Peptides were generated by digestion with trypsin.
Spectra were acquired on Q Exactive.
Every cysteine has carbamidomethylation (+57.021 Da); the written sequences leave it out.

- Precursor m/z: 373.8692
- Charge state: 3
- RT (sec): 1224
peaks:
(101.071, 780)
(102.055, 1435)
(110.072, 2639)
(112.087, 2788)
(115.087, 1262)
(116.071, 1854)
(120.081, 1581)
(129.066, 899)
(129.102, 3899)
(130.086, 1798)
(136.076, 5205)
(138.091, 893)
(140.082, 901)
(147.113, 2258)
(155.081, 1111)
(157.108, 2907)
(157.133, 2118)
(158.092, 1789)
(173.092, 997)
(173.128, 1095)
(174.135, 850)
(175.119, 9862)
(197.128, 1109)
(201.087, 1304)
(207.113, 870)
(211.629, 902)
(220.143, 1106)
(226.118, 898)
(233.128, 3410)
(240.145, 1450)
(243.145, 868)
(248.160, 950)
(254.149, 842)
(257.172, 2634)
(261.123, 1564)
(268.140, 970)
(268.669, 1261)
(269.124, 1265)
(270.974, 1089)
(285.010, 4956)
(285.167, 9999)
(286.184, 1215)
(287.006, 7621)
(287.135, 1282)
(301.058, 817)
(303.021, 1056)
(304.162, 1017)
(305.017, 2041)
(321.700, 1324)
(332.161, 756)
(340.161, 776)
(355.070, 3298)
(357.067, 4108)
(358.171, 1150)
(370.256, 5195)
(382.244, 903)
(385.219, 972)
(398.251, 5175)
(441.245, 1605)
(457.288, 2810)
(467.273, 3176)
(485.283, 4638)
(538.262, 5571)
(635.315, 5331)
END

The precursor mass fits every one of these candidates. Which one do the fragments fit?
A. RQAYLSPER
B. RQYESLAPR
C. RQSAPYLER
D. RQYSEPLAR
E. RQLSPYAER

Option E, RQLSPYAER. b and y ions with a match: 3 for A, 2 for B, 3 for C, 3 for D and 8 for E.

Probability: 99%
Fragment ions: {"y1+": 175.12, "y2+": 304.16, "y4+": 538.26, "y5+": 635.32, "b2+": 285.17, "b3+": 398.25, "b4+": 485.28, "b4++": 243.15, "y1-H2O+": 157.11, "y1-NH3+": 158.09, "y2-NH3+": 287.14, "y3-NH3+": 358.17, "y4-NH3++": 261.12, "b2-NH3+": 268.14, "b4-H2O+": 467.27, "a2+": 257.17, "a3+": 370.26, "a4+": 457.29, "internal-AE-CO": 173.09, "internal-AE": 201.09, "internal-PYA": 332.16, "imm Q": 101.07, "imm E": 102.06, "imm R-NH3": 112.09, "imm Y": 136.08}